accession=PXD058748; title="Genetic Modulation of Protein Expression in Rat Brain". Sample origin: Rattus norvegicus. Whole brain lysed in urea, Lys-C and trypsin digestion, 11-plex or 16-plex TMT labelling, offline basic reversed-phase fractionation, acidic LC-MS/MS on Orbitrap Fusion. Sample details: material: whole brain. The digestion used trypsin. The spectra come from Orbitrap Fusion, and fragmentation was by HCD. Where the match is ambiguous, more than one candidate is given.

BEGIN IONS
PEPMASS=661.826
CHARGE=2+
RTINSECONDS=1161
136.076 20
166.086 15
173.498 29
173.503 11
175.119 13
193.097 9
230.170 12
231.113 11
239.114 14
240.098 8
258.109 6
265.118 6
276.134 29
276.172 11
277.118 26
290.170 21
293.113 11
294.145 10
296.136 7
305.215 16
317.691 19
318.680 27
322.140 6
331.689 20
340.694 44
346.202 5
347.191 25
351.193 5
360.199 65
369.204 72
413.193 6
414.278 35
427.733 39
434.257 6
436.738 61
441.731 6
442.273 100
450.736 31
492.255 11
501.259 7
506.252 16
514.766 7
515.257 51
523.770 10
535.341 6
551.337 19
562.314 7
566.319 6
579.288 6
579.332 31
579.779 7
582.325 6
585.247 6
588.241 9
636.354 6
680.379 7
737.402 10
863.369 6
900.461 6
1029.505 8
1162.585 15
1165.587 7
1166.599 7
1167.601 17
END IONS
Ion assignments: Y immonium 136.08, y1 166.09, internal HT 239.11, internal EQ-H2O 240.10, internal EQ 258.11, internal YE-CO 265.12, y2-H2O 276.13, y2-NH3 277.12, internal YE 293.11, y2 294.15, internal HTG 296.14, cleaved tag 305.22, internal TGY 322.14, b4-H2O(2+) 360.20, b4(2+) 369.20, a1 414.28, b5-H2O(2+) 441.73, b1 442.27, b5(2+) 450.74, b6-H2O(2+) 506.25, b6(2+) 515.26, a2 551.34, b7(2+) 579.29, b2 579.33, b3 680.38, b4 737.40, y7-H2O 863.37, b5 900.46, b6 1029.51
Best candidate: (+304.21)-HHTGYEQF (secure, 99%)
Mods: a TMTpro tag on the N-terminus
Formula: C54[13C]7H84N14[15N]2O17
Bonds covered: 7 of 7
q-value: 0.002
Organism: Rattus norvegicus
Observed mass: 1321.637 Da
Stretches of unproven order: none